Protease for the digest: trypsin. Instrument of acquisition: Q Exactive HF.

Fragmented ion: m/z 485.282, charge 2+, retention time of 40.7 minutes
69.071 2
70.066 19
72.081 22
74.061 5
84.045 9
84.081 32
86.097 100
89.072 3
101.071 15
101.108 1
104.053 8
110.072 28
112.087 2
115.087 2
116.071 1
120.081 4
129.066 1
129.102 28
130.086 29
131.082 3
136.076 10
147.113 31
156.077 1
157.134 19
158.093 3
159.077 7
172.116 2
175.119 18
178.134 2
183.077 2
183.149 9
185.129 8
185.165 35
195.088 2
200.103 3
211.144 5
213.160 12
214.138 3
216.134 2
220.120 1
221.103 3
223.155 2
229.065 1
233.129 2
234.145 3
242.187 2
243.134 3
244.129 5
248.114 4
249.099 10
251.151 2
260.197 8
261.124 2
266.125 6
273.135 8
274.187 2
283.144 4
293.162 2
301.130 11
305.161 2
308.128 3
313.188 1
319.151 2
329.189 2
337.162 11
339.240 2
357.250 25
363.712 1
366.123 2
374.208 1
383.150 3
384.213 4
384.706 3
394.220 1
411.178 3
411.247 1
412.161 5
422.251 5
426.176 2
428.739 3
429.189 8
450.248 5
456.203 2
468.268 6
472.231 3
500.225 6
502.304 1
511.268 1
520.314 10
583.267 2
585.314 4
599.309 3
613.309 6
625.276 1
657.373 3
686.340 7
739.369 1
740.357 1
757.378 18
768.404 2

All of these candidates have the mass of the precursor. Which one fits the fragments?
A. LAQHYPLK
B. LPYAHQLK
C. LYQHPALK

A (LAQHYPLK). Matching the b and y ions to the spectrum gives 11 for A, 5 for B and 3 for C.

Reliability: 99%
Peak annotations: imm P 70.066, imm Q-NH3 84.045, imm K-NH3 84.081, imm L/I 86.097, imm Q 101.071, imm K 101.108, imm H 110.072, y1-H2O 129.102, y1-NH3 130.086, imm Y 136.076, y1 147.113, a2 157.134, internal PL-CO 183.149, b2 185.129, internal AQ 200.103, internal PL 211.144, internal YP-CO 233.129, y2-H2O 242.187, y2 260.197, internal YP 261.124, internal QH 266.125, internal HY-CO 273.135, internal HY 301.130, b3 313.188, y5 2+ 329.189, internal AQH 337.162, y3-H2O 339.240, y3 357.250, internal YPL 374.208, y6-NH3 2+ 384.706, a4 422.251, y7 2+ 428.739, internal QHY 429.189, b4 450.248, internal AQHY 500.225, y4-H2O 502.304, internal HYPL 511.268, y4 520.314, a5 585.314, b5 613.309, y5 657.373, y6-NH3 768.404